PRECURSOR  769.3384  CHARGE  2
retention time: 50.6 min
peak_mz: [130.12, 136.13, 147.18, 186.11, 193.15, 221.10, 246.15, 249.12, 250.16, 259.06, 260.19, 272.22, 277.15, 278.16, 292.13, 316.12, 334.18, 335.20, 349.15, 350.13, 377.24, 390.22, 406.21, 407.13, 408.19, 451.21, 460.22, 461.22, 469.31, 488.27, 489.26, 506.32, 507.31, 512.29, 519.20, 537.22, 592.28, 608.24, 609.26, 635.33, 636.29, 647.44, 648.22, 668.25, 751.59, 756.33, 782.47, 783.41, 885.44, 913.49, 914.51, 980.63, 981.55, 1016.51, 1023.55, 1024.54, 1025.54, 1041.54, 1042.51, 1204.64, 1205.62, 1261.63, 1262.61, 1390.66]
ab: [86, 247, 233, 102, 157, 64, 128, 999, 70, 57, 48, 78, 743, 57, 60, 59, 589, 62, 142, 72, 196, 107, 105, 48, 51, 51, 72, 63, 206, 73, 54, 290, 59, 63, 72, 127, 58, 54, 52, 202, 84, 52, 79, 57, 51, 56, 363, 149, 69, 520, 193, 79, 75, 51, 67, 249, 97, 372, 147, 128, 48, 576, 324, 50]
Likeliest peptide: FEGYQMFEEMVK (prob. 99%)
Calculated monoisotopic mass: 1536.6629 Da
Mass error: -0.4 ppm
Matched intensity: 78%
Backbone bonds with an ion: 11 of 11
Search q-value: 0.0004
From protein: Protein translocase subunit SecA (secA, B8I1Y5)
Residues: 831-842
Measured neutral mass: 1536.662 Da
Order taken from the database: none
Peak annotations: y1-NH3 130.12, imm Y 136.13, y1 147.18, y2 246.15, a2 249.12, b2-H2O 259.06, b2 277.15, b3-H2O 316.12, b3 334.18, y3 377.24, a4 469.31, y4-H2O 488.27, y4 506.32, y4 isotope 507.31, y8-H2O++ 512.29, b5-NH3 608.24, y5 635.33, y5 isotope 636.29, b6 756.33, y6 782.47, y6 isotope 783.41, b7-H2O 885.44, y7 913.49, y7 isotope 914.51, y8-H2O 1023.55, y8-NH3 1024.54, y8-NH3 isotope 1025.54, y8 1041.54, y8 isotope 1042.51, y9 1204.64, y9 isotope 1205.62, y10 1261.63, y10 isotope 1262.61, y11 1390.66

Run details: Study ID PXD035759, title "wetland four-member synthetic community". A four-species synthetic wetland community (cellulolytic fermenter, sulfate reducer, hydrogenotrophic and acetoclastic methanogens) was grown on cellulose for 7 days, with or without daily sulfate addition, to study cross-feeding and the response to sulfate intrusion. Sample details: organism: Ruminiclostridium cellulolyticum + Desulfovibrio vulgaris + Methanospirillum hungatei + Methanosaeta concilii; strain: H10 + Hildenborough + JF-1 + GP6; material: cells (quad-culture cell pellet); medium: modified VM medium with 10 g/L cellulose. Proteins were digested with trypsin. Mass spectrometer: LTQ Orbitrap Elite. Fragmentation method: HCD. Expect fragment mass errors of up to 0.5 m/z.